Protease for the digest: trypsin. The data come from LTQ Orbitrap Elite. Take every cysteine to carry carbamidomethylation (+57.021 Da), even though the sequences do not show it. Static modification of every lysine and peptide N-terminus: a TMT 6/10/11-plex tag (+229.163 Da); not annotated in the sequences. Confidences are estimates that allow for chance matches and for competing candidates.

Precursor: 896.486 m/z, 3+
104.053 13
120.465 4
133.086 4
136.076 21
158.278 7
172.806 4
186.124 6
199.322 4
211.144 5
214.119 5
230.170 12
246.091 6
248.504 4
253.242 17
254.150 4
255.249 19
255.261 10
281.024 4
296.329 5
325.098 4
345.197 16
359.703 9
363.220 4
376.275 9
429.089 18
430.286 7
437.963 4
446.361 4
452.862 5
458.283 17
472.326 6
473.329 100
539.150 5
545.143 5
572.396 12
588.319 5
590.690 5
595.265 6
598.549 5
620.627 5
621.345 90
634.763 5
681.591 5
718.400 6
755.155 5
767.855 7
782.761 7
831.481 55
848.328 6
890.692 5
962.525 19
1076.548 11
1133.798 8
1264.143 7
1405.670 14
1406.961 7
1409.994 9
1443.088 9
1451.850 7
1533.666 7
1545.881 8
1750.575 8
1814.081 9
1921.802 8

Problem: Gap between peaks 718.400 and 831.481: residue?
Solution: The gap amounts to 113.081; the matching residue is leucine or isoleucine (L/I) at residue mass 113.084.

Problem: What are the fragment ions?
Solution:
ion	m/z
y1 +K	376.275
y2 +P	473.329
y3 +V	572.396
b1 +D	345.197
b2 +L	458.283
b3 +Y	621.345
b4 +P	718.400
b5 +L	831.481
b6 +M	962.525
b10	1405.670
a2	430.286
internal-NV-CO	186.124
internal-PL	211.144
internal-NV	214.119
internal-MN	246.091
M immonium	104.053
Y immonium	136.076
tag ion	230.170

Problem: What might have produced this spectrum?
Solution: DLYPLMNVDDLYGTLYVPK, 0.99

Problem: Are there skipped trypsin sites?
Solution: There are none.